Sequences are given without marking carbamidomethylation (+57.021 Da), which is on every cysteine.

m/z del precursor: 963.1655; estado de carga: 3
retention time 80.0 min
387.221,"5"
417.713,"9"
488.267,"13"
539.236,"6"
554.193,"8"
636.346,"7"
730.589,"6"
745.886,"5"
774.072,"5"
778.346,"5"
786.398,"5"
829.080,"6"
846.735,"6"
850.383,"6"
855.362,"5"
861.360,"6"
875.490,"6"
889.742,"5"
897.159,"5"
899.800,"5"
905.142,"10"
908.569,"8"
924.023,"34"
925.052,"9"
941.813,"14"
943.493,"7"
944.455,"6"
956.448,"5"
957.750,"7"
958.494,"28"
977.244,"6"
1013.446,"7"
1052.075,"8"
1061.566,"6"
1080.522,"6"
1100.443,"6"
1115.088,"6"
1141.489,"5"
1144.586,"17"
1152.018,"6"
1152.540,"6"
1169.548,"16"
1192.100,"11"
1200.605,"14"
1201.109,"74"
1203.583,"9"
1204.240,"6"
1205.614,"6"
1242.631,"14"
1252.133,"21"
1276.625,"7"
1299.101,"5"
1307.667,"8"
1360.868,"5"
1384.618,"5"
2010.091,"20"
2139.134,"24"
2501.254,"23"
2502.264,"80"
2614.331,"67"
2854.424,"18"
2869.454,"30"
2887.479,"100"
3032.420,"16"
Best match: SSVLTNM[Oxidation]EYPTLSLFKPQVTPEYVK 90%
Elemental formula: C132H207N29O41S
Cleavages seen: 8 of 24
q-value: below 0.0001
Residues the ladder does not order: N6-M7, T11-K25
Annotation:
- y15++, 875.49
- y16++, 924.02
- y17, 2010.09
- y18, 2139.13
- y20++, 1200.61
- y21, 2501.25
- y22, 2614.33
- y22++, 1307.67
- y23+++, 905.14
- b4, 387.22
- b5, 488.27
- y18-NH3++, 1061.57
- y20-NH3++, 1192.10
- y21-NH3++, 1242.63
- b8-NH3, 861.36
- parent, 2887.48
- int NM[Oxidation]EY, 554.19

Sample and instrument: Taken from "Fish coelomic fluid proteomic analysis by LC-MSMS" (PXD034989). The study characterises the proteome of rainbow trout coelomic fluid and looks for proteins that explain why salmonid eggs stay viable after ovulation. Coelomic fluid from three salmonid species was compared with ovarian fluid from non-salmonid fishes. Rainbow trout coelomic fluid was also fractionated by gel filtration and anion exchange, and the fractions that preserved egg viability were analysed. Proteins were cut into peptides with trypsin. Source instrument: timsTOF Pro.